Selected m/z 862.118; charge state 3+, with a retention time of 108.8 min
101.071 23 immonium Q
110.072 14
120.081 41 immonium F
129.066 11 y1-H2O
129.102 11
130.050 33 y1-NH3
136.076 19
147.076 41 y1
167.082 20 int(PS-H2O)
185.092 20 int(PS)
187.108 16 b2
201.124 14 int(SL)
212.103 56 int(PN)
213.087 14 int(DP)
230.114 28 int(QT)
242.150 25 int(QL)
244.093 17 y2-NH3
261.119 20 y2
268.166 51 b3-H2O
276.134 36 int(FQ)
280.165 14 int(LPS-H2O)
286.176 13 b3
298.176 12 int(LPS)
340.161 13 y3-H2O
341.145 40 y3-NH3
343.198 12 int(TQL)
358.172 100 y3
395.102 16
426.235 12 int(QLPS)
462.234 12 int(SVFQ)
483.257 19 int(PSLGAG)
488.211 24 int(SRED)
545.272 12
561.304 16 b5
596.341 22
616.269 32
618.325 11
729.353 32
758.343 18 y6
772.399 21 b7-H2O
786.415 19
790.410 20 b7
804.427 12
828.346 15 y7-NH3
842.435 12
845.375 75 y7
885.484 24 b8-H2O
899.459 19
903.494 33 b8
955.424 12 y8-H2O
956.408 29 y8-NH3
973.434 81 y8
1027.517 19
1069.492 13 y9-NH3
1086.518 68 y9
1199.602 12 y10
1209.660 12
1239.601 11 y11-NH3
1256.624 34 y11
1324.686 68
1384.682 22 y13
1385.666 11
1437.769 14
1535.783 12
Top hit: VSVFQTQLPSLGAGLLQSREDPNQ (prob. 0.99)
Modifications: none
Calculated monoisotopic mass: 2583.3293 Da
Organism: Homo sapiens
Precursor neutral mass: 2583.332 Da

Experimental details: The origin of the sample is Homo sapiens. Sample details: material: T lymphocyte nuclei; silac mix: resting vs IL-2 stimulated 5 min. Fragmentation was carried out by HCD.